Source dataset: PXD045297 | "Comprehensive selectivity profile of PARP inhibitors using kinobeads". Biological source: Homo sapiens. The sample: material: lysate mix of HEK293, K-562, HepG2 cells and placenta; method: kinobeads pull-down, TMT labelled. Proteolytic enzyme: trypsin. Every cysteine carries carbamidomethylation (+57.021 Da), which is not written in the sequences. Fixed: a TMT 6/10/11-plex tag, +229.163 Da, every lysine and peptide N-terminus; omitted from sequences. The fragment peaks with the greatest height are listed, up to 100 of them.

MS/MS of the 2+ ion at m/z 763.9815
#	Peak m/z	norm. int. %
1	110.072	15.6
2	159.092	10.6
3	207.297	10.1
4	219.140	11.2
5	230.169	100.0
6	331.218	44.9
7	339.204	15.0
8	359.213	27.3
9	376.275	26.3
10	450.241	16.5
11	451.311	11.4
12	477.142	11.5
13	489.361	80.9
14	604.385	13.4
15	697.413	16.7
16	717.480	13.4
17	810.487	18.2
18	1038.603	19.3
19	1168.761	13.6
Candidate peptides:
1. EPQLLLDIK: 99%
Modified residues: only the fixed ones
Molecular formula: C65[13C]8H125N13[15N]2O19
Monoisotopic mass: 1525.9485 Da
Mass error: -0.1 ppm
Explained intensity: 82%
Bonds covered: 6 of 8
Source protein: Interleukin-1 receptor-associated kinase 4 (IRAK4, Q9NWZ3)
Position in protein: 392-400
Organism: Homo sapiens
Precursor neutral mass: 1525.948 Da
Marked peaks:
230.17,cleaved tag
331.22,a_1
339.20,PQL internal
359.21,b_1
376.28,y_1
489.36,y_2
604.39,y_3
697.41,b_4
717.48,y_4
810.49,b_5
1038.60,b_7
1168.76,y_8